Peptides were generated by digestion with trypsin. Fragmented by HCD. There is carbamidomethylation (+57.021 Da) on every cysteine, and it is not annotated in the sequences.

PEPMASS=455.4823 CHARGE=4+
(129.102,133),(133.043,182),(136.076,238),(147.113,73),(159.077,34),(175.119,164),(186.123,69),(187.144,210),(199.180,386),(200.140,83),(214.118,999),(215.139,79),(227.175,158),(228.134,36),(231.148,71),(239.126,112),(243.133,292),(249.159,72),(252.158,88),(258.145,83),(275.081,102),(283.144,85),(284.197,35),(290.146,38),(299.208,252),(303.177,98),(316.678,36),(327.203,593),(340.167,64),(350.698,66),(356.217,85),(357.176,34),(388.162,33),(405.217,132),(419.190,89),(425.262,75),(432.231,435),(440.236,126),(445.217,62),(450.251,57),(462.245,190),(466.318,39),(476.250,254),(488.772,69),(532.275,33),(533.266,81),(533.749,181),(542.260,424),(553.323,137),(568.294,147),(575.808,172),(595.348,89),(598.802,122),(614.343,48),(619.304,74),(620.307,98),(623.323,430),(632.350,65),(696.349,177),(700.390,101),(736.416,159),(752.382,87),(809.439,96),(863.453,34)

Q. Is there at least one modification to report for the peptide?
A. No, none to report.

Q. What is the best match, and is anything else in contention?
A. KEFAFLCNLQQHQR - 99%

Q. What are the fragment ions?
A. imm C(cam) (133.043), y1 (175.119), b2 (258.145), y2 (303.177), y5-NH3++ (340.167), int LCN (388.162), b3 (405.217), y3 (440.236), y7++ (462.245), b4 (476.250), y8-NH3++ (533.749), y8++ (542.260), y4 (568.294), y9++ (598.802), b5 (623.323), y5 (696.349), y6 (809.439)